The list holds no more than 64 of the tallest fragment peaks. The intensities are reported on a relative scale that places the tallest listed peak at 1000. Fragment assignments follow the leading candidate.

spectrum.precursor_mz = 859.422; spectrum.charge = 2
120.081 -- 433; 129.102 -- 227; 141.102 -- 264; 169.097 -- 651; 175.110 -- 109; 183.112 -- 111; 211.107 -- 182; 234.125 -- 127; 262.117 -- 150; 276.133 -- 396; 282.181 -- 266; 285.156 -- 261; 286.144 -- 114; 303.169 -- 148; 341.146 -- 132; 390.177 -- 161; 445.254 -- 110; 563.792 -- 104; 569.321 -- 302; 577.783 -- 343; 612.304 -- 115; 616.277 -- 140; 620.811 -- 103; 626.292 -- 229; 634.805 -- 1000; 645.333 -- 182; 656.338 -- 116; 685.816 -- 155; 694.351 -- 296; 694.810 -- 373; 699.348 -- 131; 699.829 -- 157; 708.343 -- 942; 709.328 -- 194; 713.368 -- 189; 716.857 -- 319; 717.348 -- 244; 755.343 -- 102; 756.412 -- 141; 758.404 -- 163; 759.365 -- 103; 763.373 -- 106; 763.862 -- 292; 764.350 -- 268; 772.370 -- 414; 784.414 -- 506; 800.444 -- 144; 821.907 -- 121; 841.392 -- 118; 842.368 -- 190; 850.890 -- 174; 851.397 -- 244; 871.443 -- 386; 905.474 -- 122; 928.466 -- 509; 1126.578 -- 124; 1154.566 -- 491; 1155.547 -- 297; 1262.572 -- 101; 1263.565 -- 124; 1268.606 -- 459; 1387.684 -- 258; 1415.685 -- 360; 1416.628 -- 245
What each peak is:
mz,ion
120.081,imm(F)
141.102,a2
169.097,b2
175.110,y2
234.125,int NF-CO
262.117,int NF
276.133,int FQ
282.181,b3
285.156,y3-H2O
286.144,y3-NH3
303.169,y3
341.146,int PEN
390.177,int NFQ
569.321,b5
577.783,b12++
626.292,b13-NH3++
634.805,b13++
699.348,b14-H2O++
699.829,b14-NH3++
708.343,b14++
713.368,b7
763.373,b15-H2O++
763.862,b15-NH3++
772.370,b15++
784.414,b8
821.907,b16++
871.443,b9
928.466,b10
1154.566,b12
1268.606,b13
1387.684,a14
1415.685,b14
Hits: {"PAIMRSGASGPENFQVG": 0.99}
PTMs: none
Cleavages seen: 12 of 16
Source protein: Talin-1 (TLN1, Q9Y490)
Protein's organism: Homo sapiens

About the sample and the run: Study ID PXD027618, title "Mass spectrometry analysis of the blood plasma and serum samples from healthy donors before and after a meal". The sample under study is from Homo sapiens. Conditions of this sample: material: blood serum; clinical group: healthy; extract: endogenous peptides (below 10 kDa ultrafiltrate, C18 desalted). Protease digestion: not performed. The instrument used was Q Exactive HF.